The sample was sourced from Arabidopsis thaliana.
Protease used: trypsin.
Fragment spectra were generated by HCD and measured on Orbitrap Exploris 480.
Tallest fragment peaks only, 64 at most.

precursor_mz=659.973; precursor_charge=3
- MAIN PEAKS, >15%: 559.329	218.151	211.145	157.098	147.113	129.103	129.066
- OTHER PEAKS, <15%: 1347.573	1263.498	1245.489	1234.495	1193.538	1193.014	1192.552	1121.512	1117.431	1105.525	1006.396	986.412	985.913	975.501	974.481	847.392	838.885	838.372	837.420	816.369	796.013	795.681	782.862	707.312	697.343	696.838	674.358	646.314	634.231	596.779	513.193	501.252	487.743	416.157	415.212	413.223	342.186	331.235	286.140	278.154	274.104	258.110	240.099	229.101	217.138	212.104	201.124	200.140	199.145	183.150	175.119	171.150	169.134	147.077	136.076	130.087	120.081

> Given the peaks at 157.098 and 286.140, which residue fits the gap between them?
A difference of 129.042 is observed; it matches glutamate (E), residue mass 129.043.

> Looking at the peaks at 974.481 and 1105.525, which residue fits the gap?
Gap of 131.044 observed, consistent with residue mass 131.040 for methionine (M).

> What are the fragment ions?
mz,ion
147.113,y1 +K
218.151,y2 +A
331.235,y3 +I
559.329,y5 +PM
674.358,y6 +D
837.420,y7 +Y
974.481,y8 +H
487.743,y8^2+
1105.525,y9 +M
1192.552,y10 +S
596.779,y10^2+
646.314,y11^2+ +V
696.838,y12^2+ +T
782.862,y14^2+ +GD
157.098,b2 +GV
286.140,b3 +E
130.087,y1-NH3
200.140,y2-H2O
201.124,y2-NH3
838.372,y15-NH3^2+
129.103,a2
229.101,PM internal
240.099,EQ-H2O internal
258.110,EQ internal
274.104,GDT internal
342.186,PMI internal
413.223,PMIA internal
416.157,HYD internal
136.076,Imm-Y
697.343,y12^2+ iso1

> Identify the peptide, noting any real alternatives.
GVEQGDTVSMHYDPMIAK
Assignment confidence: 99%

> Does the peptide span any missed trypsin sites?
None present.

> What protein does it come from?
Methylcrotonoyl-CoA carboxylase subunit alpha, mitochondrial (MCCA, Q42523), residues 409 to 426 (shared; other genes: 2).

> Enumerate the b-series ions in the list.
b2 and b3.

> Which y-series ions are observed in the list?
y1, y2, y3, y5, y6, y7, y8, y9, y10, y11, y12 and y14.